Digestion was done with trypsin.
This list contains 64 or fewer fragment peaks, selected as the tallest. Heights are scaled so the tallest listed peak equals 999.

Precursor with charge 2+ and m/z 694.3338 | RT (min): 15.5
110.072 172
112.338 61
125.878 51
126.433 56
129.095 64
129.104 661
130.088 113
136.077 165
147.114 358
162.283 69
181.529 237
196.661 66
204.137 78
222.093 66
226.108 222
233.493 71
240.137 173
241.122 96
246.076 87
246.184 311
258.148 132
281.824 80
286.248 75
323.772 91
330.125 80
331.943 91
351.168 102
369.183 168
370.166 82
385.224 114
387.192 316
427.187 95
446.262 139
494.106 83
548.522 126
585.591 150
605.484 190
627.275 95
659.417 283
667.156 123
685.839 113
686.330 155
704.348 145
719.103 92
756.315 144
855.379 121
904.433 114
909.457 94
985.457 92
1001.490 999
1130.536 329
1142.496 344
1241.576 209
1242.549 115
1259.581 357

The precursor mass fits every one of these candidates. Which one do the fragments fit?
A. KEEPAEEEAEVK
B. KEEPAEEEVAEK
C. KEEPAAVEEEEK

Option: A; peptide: KEEPAEEEAEVK. Matching b and y ions: 12 for A, 10 for B and 8 for C.

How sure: firm, 99%
Explained peaks: y1-H2O 129.104, y1-NH3 130.088, y1 147.114, b2-H2O 240.137, b2-NH3 241.122, y2 246.184, b2 258.148, b3-H2O 369.183, b3-NH3 370.166, b3 387.192, internal EEPA 427.187, y4 446.262, y6 704.348, y8 904.433, y9 1001.490, y10 1130.536, b10 1142.496, b11 1241.576, y11-NH3 1242.549, y11 1259.581